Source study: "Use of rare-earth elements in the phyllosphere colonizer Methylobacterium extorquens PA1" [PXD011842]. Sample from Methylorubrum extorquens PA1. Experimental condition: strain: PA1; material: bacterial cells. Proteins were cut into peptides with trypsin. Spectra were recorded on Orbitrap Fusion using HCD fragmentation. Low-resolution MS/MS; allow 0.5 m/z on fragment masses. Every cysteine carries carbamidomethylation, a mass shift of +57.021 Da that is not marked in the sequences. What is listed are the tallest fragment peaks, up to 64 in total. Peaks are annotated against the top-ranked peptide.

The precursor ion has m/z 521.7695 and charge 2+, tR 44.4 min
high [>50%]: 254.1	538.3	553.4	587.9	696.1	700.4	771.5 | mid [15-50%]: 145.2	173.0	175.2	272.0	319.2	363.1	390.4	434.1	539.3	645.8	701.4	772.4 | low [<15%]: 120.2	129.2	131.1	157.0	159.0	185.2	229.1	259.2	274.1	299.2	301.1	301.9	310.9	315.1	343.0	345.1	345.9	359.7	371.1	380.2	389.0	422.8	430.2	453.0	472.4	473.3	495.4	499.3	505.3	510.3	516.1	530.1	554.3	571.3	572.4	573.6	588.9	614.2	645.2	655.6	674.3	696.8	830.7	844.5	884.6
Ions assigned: y1 = 175.2 | y3 = 390.4 | y4 = 553.4 | y5 = 700.4 | y6 = 771.5 | y7 = 884.6 | b2 = 159.0 | y2-NH3 = 259.2 | b3-H2O = 254.1 | b5-H2O = 472.4 | a2 = 131.1 | Imm-F = 120.2 | y4 M+1 = 554.3 | y5 M+1 = 701.4 | y6 M+1 = 772.4
Assignment: ASLAFYNTR
Est. probability: 99%
Mods: none | Chemical formula: C47H71N13O14 | Precursor mass error: +0.1 ppm | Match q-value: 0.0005 | Observed mass: 1041.524 Da